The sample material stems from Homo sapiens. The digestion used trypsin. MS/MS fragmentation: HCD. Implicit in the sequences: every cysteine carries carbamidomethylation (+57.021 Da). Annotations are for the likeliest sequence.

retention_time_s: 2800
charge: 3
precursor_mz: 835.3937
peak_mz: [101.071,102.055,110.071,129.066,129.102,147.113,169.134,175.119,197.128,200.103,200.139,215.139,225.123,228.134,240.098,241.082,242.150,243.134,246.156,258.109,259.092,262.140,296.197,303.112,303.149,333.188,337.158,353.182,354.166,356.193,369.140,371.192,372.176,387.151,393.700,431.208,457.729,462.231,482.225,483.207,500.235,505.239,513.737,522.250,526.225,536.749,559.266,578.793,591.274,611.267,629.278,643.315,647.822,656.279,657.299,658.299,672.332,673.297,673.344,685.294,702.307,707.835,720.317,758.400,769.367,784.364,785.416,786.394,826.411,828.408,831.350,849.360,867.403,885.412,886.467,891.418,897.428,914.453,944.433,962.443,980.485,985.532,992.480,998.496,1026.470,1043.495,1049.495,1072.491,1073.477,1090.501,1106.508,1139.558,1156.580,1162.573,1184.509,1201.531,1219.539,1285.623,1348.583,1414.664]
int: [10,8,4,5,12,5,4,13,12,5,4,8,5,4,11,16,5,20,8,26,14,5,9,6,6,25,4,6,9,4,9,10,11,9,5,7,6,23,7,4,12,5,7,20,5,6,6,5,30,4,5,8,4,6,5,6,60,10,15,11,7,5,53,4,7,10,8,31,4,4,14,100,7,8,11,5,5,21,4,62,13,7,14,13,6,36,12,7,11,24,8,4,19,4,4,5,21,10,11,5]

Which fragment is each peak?
m/z 175.119: y1 +R
m/z 246.156: y2 +A
m/z 333.188: y3 +S
m/z 462.231: y4 +E
m/z 591.274: y5 +E
m/z 720.317: y6 +E
m/z 849.360: y7 +E
m/z 962.443: y8 +L
m/z 1090.501: y9 +Q
m/z 1219.539: y10 +E
m/z 1348.583: y11 +E
m/z 303.149: b2 +(+43.01)-KM
m/z 431.208: b3 +Q
m/z 559.266: b4 +Q
m/z 337.158: b5^2 +N
m/z 786.394: b6 +I
m/z 393.700: b6^2
m/z 914.453: b7 +Q
m/z 457.729: b7^2
m/z 1043.495: b8 +E
m/z 522.250: b8^2
m/z 1156.580: b9 +L
m/z 578.793: b9^2
m/z 1285.623: b10 +E
m/z 643.315: b10^2
m/z 1414.664: b11 +E
m/z 707.835: b11^2
m/z 828.408: b13^2 +QL
m/z 702.307: y6-H2O
m/z 831.350: y7-H2O
m/z 944.433: y8-H2O
m/z 1072.491: y9-H2O
m/z 1073.477: y9-NH3
m/z 536.749: y9-H2O^2
m/z 1201.531: y10-H2O
m/z 656.279: b5-NH3
m/z 769.367: b6-NH3
m/z 897.428: b7-NH3
m/z 1026.470: b8-NH3
m/z 513.737: b8-NH3^2
m/z 1139.558: b9-NH3
m/z 758.400: a6
m/z 200.139: internal NI-CO
m/z 215.139: internal EL-CO
m/z 225.123: internal EL-H2O
m/z 228.134: internal NI
m/z 240.098: internal QE-H2O
m/z 241.082: internal EE-H2O
m/z 242.150: internal IQ
m/z 243.134: internal EL
m/z 258.109: internal QE
m/z 259.092: internal EE
m/z 353.182: internal IQE-H2O
m/z 354.166: internal ELE-H2O
m/z 356.193: internal QNI
m/z 369.140: internal EEQ-H2O
m/z 371.192: internal IQE
m/z 372.176: internal ELE
m/z 387.151: internal EEQ
m/z 500.235: internal QELE
m/z 101.071: imm. Q
m/z 102.055: imm. E

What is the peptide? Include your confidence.
#1 (+43.01)-KMQQNIQELEEQLEEEESAR, confident

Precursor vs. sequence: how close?
Theory gives m/z 835.3905; the error is then +3.8 ppm.

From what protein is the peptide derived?
Myosin-9 (MYH9, P35579), residues 940 to 959.

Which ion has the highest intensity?
You are looking at y7 at m/z 849.360, which corresponds to the last 7 residues (EEEESAR), charge 1+.

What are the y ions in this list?
y1, y2, y3, y4, y5, y6, y7, y8, y9, y10 and y11.